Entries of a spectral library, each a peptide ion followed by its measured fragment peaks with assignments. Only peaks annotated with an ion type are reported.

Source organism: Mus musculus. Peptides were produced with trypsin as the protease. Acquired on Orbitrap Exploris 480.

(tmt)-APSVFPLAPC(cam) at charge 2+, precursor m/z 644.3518
120.081/17.3 = immonium F
133.043/2.8 = immonium C(cam)
141.102/2.7 = int. AP-CO
167.082/1.1 = int. PS-H2O
169.098/2.8 = int. AP
179.049/47.4 = y1
183.149/8.4 = int. PL-CO
185.092/1.8 = int. PS
211.144/8.4 = int. PL
230.170/12.1 = intact tag
245.128/1.2 = int. FP
266.150/2.7 = int. PSV-H2O
273.212/11.3 = a1
276.101/100.0 = y2
282.181/3.9 = int. PLA
284.159/2.9 = int. PSV
301.207/22.4 = b1
347.139/5.4 = y3
398.261/1.6 = b2
429.252/1.2 = int. FPLA
431.228/2.0 = int. PSVF
457.297/2.5 = a3
467.281/2.2 = b3-H2O
485.293/18.9 = b3
528.281/2.1 = int. PSVFP
556.366/26.1 = a4
566.345/3.8 = b4-H2O
584.361/55.5 = b4
703.435/18.0 = a5
713.420/1.6 = b5-H2O
731.430/78.6 = b5
800.487/2.4 = a6
828.479/6.6 = b6
913.571/11.6 = a7
941.568/12.6 = b7
Reliability: 99%

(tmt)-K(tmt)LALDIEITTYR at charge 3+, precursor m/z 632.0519
136.076/20.6 = immonium Y
158.093/5.3 = y1-NH3
175.119/25.3 = y1
185.129/4.0 = int. LA
201.124/4.0 = int. LD-CO
229.117/4.8 = int. LD
230.170/27.7 = intact tag
294.219/20.9 = b1++
321.156/8.1 = y2-NH3
338.184/7.1 = y2
350.759/12.4 = b2++
442.821/5.0 = b4++
500.334/100.0 = b5++
540.281/9.3 = y4
626.059/5.1 = precursor-H2O+++
653.363/13.7 = y5
677.943/6.7 = b8++
719.462/5.2 = b9-H2O++
771.549/40.5 = b3
782.409/13.0 = y6
895.497/28.0 = y7
999.670/6.3 = b5
1010.517/13.3 = y8
1112.747/31.2 = b6
1123.603/10.8 = y9
1194.654/9.8 = y10
1241.781/83.5 = b7
1307.726/12.7 = y11
1894.138/95.4 = precursor
Reliability: 99%

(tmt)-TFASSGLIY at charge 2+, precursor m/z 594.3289
120.081/5.1 = immonium F
136.076/9.0 = immonium Y
182.081/7.6 = y1
230.171/7.9 = intact tag
295.165/4.2 = y2
331.219/5.2 = b1
478.286/18.2 = b2
521.329/3.0 = a3
549.323/19.5 = b3
636.357/10.2 = b4
695.394/4.4 = a5
705.381/8.1 = b5-H2O
723.385/22.2 = b5
752.416/10.4 = a6
762.398/23.0 = b6-H2O
780.409/100.0 = b6
865.497/20.7 = a7
893.491/19.5 = b7
Reliability: 99%

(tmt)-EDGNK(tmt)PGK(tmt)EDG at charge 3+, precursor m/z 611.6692
230.170/36.0 = intact tag
331.216/4.2 = a1
359.213/10.0 = b1
474.239/38.7 = b2
594.851/4.3 = y7++
605.998/1.5 = precursor-NH3+++
617.304/2.1 = a4
645.303/3.2 = b4
737.898/1.6 = y10++
831.440/22.8 = y6
1002.562/5.9 = b5
1359.760/30.4 = y9
1757.964/22.9 = b10
1832.984/100.0 = precursor
Reliability: 99%